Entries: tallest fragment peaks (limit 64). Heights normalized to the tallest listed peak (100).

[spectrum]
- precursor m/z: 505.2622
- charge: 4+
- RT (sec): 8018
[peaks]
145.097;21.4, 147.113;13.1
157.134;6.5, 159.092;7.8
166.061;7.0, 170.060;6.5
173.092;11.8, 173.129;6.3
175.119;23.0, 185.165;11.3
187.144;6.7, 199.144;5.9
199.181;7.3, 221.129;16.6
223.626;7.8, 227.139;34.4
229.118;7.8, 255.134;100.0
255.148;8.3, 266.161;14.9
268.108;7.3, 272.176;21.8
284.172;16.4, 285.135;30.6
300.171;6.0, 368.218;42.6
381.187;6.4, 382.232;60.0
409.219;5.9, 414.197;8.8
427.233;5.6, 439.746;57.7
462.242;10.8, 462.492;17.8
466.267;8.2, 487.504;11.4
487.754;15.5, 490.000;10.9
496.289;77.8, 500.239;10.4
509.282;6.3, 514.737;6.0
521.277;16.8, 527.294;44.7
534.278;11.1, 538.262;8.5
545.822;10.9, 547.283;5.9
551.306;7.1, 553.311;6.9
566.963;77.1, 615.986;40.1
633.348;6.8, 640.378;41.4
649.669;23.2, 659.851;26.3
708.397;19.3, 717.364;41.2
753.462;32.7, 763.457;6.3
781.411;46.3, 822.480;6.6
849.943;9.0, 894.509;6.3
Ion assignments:
y1: 175.12
y4: 551.31
y6: 763.46
y6²⁺: 382.23
y7²⁺: 439.75
y8²⁺: 496.29
y9²⁺: 545.82
y10²⁺: 659.85
y11²⁺: 717.36
y12²⁺: 781.41
y12³⁺: 521.28
y13²⁺: 849.94
y13³⁺: 566.96
y14³⁺: 615.99
y14⁴⁺: 462.24
y15³⁺: 649.67
y15⁴⁺: 487.50
b2: 173.09
y4-NH3: 534.28
y5-NH3: 633.35
a2: 145.10
int(ID): 229.12
int(HK): 266.16
int(FH): 285.14
int(HKD): 381.19
y14⁴⁺ M+1: 462.49
y15⁴⁺ M+1: 487.75
Peptide: ATFHKDC[+125.0477]VIDLVGYRR
P(correct): 99%
Modified residues: N-ethylmaleimide on C7 | Theoretical neutral mass: 2017.0204 Da | Mass error: -0.3 ppm | Intensity explained: 55% | Observed mass: 2017.020 Da | Order taken from the database: L11-V12, G13-R15

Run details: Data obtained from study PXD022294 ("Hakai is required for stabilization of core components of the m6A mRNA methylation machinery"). Derived from Drosophila melanogaster. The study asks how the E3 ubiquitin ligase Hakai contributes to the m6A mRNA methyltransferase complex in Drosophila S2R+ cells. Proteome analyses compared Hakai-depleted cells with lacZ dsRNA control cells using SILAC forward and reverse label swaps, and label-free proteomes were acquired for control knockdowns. Sample details: strain: S2R+; material: cells; genotype: control knockdown (lacZ dsRNA). Proteins were subjected to digestion with trypsin. MS2 spectra: HCD, acquired on Q Exactive Plus.